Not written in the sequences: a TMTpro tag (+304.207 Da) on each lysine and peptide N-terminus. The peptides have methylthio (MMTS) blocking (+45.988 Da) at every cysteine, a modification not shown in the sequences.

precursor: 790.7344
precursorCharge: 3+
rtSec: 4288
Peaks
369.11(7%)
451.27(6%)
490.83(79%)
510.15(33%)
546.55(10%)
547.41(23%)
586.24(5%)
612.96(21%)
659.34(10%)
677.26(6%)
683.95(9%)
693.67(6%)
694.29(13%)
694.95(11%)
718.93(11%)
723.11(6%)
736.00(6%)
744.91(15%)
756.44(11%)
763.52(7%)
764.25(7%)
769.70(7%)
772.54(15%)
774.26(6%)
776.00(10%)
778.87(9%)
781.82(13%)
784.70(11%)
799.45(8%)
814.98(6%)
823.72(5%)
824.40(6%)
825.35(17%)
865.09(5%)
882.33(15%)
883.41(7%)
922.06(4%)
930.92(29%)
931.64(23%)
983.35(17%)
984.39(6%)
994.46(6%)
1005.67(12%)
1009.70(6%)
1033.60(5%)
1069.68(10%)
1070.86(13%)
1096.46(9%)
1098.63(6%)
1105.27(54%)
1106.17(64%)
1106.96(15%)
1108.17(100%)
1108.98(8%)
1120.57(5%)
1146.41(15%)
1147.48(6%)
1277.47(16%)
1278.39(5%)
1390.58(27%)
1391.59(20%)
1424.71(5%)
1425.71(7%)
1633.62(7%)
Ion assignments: {"y3": 510.15, "y6": 825.35, "y7": 882.33, "y8": 983.35, "y9": 1146.41, "y10": 1277.47, "y11": 1390.58, "y14": 1633.62, "b4++": 490.83, "b5++": 547.41, "b6++": 612.96, "b7++": 694.29, "b8++": 744.91, "b10++": 824.40, "b12++": 930.92, "b13++": 1005.67, "b14++": 1098.63, "b8-H2O++": 736.00, "b10-H2O++": 814.98, "b12-H2O++": 922.06, "prec-H2O+++": 784.70, "y7 isotope": 883.41, "y8 isotope": 984.39, "y9 isotope": 1147.48, "y10 isotope": 1278.39, "y11 isotope": 1391.59}
Hits:
1. KGADIMYTGTVDCWR (firm)
Modifications: only the fixed ones | Elemental formula: C91[13C]14H166N22[15N]4O29S3 | Matched intensity: 45%

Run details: In terms of species, the sample is from Homo sapiens. The digesting enzyme was trypsin. Data were collected with CID fragmentation on Orbitrap Fusion Lumos. Fragment masses are of low resolution, good to about 0.5 m/z.